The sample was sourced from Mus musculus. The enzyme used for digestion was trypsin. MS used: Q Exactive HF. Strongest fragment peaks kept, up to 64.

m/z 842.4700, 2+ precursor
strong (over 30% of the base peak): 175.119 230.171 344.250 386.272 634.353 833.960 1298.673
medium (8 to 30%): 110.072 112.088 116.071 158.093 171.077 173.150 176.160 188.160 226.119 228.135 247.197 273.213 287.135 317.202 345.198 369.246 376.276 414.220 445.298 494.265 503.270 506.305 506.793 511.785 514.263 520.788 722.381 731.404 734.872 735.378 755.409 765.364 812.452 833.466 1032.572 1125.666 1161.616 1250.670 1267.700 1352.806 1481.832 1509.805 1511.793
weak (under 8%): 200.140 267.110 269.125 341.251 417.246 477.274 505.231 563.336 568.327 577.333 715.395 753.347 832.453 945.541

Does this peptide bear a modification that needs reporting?
Yes. Modification(s): a TMT 6/10/11-plex tag on the N-terminus.

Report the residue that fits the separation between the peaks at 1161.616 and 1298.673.
The gap equals 137.057 and corresponds to histidine (H), which has a residue mass of 137.059.

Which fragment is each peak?
110.072 imm(H), 112.088 imm(R-NH3), 158.093 y1-NH3, 175.119 y1, 200.140 int(LN-CO), 228.135 int(LN), 230.171 cleaved tag, 267.110 int(HE), 287.135 y2-NH3, 386.272 b1, 417.246 y3, 477.274 b6^2, 506.305 b2-NH3, 511.785 b7-H2O^2, 514.263 y4-NH3, 520.788 b7^2, 568.327 b8-H2O^2, 577.333 b8^2, 634.353 b9^2, 722.381 b4-NH3, 731.404 y6, 755.409 b11^2, 832.453 y7, 833.466 precursor-H2O^2, 833.960 precursor-NH3^2, 945.541 y8, 1032.572 y9, 1161.616 y10, 1250.670 b9-NH3, 1267.700 b9, 1298.673 y11

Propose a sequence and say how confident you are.
#1 [+229.1629]-RHESLTSLNLER, 90%

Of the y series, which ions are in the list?
y1, y3, y6, y7, y8, y9, y10 and y11.

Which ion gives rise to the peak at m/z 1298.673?
m/z: 1298.673 | Ion: y11 | Description: the last 11 residues (HESLTSLNLER), charge 1+